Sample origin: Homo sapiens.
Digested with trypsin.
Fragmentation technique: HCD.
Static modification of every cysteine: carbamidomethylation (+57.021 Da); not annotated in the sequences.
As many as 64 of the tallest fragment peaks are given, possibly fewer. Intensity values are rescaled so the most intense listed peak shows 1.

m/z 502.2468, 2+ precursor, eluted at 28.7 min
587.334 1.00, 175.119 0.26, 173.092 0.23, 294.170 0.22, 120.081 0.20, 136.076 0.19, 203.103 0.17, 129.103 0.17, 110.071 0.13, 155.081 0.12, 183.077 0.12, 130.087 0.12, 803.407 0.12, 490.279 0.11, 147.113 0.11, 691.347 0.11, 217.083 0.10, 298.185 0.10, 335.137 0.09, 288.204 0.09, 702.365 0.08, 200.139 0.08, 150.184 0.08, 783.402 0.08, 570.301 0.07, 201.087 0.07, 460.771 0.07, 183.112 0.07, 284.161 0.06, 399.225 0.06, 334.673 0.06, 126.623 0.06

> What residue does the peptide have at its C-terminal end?
Arginine, R.

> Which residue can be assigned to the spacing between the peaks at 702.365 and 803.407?
It works out to 101.042, which fits threonine (T) (residue mass 101.048).

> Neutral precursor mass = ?
The neutral mass is 1002.479 Da, from (m/z − 1.00728) × 2.

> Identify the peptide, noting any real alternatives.
EATDPAMLR (firm, 99%)

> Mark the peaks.
175.119 is y1, 288.204 is y2, 490.279 is y4, 587.334 is y5, 294.170 is y5++, 702.365 is y6, 803.407 is y7, 201.087 is b2, 570.301 is y5-NH3, 183.077 is b2-H2O, 173.092 is a2, 217.083 is int. TD

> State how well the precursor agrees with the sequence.
m/z calculated: 502.2475. Resulting error: -1.4 ppm.